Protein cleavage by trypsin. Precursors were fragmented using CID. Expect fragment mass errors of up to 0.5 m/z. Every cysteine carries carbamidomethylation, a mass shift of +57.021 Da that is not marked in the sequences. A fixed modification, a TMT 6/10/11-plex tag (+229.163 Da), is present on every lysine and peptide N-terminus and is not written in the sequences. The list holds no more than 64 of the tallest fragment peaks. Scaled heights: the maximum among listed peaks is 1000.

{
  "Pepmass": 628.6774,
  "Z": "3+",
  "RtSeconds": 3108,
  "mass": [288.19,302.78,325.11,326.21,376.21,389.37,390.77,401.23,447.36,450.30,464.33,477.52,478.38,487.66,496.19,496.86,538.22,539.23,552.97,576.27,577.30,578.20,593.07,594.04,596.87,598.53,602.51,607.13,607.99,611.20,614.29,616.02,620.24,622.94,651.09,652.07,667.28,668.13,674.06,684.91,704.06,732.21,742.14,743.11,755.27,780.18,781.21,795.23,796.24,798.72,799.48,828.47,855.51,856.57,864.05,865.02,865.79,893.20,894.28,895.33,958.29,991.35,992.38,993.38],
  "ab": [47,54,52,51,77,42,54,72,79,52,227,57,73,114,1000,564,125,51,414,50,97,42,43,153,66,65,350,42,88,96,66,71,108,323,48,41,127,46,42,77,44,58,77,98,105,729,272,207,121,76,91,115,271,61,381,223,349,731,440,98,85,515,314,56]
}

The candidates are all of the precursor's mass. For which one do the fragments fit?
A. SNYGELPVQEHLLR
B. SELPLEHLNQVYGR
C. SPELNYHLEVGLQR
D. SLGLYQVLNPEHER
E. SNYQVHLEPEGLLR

A. Counting the matched b and y ions gives 16 for A, 1 for B, 2 for C, 9 for D and 7 for E.

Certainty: 0.99
Peaks accounted for: y2 at 288.19, y3 at 401.23, y8(2+) at 496.19, y4 at 538.22, y4 M+1 at 539.23, y9(2+) at 552.97, b3 at 594.04, b4 at 651.09, y5 at 667.28, y5 M+1 at 668.13, b11(2+) at 742.14, b5 at 780.18, b5 M+1 at 781.21, y6 at 795.23, y6 M+1 at 796.24, b12(2+) at 798.72, b13(2+) at 855.51, b6 at 893.20, y8 at 991.35, y8 M+1 at 992.38